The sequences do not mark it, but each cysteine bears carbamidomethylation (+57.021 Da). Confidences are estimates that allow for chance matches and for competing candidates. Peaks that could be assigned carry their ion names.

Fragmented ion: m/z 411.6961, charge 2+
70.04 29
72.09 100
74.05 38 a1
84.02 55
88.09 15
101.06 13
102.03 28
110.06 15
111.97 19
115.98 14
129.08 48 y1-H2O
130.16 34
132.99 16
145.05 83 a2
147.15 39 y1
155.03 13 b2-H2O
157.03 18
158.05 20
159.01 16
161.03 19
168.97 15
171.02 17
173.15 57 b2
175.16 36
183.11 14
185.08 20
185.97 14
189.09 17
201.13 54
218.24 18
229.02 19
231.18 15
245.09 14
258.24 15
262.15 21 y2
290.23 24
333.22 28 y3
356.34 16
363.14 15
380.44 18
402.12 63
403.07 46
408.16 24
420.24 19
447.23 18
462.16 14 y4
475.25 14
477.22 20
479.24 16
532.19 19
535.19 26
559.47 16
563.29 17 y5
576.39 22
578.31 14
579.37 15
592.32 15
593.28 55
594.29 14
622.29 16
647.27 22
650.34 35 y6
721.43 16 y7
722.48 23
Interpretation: TASTEADK (very strong)
Calculated mass: 821.3767 Da
Precursor error: +1.2 ppm
Matched intensity: 25%
Backbone bonds with an ion: 7 of 7
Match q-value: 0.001
Source protein: Thimet oligopeptidase (THOP1, P52888)
Position in protein: 96-103

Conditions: Species sampled: Homo sapiens. Proteolysis was carried out with trypsin. The instrument was Orbitrap Eclipse, and the fragmentation method was HCD. Expect fragment mass errors of up to 0.5 m/z.